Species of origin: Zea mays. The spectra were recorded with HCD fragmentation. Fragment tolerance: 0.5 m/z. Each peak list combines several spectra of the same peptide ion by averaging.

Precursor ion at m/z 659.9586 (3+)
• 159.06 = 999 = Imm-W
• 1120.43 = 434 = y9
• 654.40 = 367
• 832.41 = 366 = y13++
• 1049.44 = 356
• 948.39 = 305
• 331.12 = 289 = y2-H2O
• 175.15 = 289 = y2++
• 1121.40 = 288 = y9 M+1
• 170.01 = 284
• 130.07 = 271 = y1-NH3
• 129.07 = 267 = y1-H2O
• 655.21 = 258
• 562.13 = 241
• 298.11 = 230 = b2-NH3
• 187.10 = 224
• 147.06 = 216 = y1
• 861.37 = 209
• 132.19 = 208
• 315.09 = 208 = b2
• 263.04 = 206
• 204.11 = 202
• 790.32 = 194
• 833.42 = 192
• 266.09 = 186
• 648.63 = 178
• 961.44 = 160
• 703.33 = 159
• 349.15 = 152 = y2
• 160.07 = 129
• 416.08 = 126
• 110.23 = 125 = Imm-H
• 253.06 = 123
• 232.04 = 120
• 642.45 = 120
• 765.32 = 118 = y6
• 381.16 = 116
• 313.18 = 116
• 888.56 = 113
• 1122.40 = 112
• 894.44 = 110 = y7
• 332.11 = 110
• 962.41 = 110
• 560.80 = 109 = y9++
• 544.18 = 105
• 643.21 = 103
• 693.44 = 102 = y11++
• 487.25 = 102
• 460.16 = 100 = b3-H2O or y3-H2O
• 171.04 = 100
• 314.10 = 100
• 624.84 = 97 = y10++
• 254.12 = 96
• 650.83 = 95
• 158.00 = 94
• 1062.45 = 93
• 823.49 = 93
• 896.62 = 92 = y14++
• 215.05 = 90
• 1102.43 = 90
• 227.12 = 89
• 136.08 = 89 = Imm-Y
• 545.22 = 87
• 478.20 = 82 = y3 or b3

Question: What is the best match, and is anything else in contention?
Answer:
  WQYDHKPEEGTEEW[Oxidation]K [99%]

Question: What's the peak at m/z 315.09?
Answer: The signal at m/z 315.09 corresponds to b2, namely the first 2 residues (WQ), charge 1+.

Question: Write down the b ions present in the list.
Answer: b2.